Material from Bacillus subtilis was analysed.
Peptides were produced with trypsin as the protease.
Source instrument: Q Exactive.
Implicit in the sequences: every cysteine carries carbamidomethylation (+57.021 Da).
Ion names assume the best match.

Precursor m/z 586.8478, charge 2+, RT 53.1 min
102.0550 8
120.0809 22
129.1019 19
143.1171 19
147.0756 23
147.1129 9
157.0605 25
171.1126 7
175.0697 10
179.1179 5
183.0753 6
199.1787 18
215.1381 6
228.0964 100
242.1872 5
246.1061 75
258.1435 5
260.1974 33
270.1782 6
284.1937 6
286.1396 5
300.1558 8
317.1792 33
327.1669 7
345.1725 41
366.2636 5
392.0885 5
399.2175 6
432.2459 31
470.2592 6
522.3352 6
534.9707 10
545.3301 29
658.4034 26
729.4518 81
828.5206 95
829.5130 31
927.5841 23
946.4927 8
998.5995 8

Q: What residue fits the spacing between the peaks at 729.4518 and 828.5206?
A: The residue matching the gap of 99.0688 is valine (V), residue mass 99.0684.

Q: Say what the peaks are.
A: {"147.1129": "y(1) +K", "260.1974": "y(2) +L", "432.2459": "y(4) +GD", "545.3301": "y(5) +L", "729.4518": "y(7) +AI", "828.5206": "y(8) +V", "927.5841": "y(9) +V", "175.0697": "b(2) +SS", "246.1061": "b(3) +A", "345.1725": "b(4) +V", "129.1019": "y(1)-H2O", "242.1872": "y(2)-H2O", "157.0605": "b(2)-H2O", "228.0964": "b(3)-H2O", "327.1669": "b(4)-H2O", "147.0756": "a(2)", "317.1792": "a(4)", "143.1171": "int AV-CO", "171.1126": "int AV", "258.1435": "int SAV", "286.1396": "int LGD"}

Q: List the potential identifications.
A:
* SSAVVAILGDLK (99%)